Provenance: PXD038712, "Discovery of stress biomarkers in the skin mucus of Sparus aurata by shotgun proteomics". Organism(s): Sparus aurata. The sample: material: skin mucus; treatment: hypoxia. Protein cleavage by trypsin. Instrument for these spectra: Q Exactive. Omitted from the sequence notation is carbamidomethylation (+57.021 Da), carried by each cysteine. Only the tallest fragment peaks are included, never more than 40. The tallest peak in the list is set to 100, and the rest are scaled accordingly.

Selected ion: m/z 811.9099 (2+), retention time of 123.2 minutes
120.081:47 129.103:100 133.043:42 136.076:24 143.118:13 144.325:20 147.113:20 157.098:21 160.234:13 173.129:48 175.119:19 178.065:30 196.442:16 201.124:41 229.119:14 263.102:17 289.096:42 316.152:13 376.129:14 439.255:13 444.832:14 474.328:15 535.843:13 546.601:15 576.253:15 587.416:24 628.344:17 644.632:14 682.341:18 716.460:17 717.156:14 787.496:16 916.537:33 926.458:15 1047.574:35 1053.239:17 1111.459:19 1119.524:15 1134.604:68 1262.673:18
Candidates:
- SICQSMEAELLTLK (0.99)
Mods: only the fixed ones | Monoisotopic mass: 1621.8055 Da | Intensity explained: 52% | Bond coverage: 10 of 13 | Source protein: Lymphocyte antigen 75 (LY75, A0A671XYD7)
Peak labels:
120.081 47 unknown
129.103 100 y1-H2O
133.043 42 imm C(cam)
136.076 24 unknown
143.118 13 unknown
144.325 20 unknown
147.113 20 y1
157.098 21 unknown
160.234 13 unknown
173.129 48 a2
175.119 19 unknown
178.065 30 unknown
196.442 16 unknown
201.124 41 b2
229.119 14 unknown
263.102 17 unknown
289.096 42 unknown
316.152 13 unknown
376.129 14 CQS internal
439.255 13 unknown
444.832 14 unknown
474.328 15 y4
535.843 13 unknown
546.601 15 unknown
576.253 15 b5
587.416 24 y5
628.344 17 unknown
644.632 14 unknown
682.341 18 unknown
716.460 17 y6
717.156 14 unknown
787.496 16 y7
916.537 33 y8
926.458 15 unknown
1047.574 35 y9
1053.239 17 unknown
1111.459 19 unknown
1119.524 15 unknown
1134.604 68 y10
1262.673 18 y11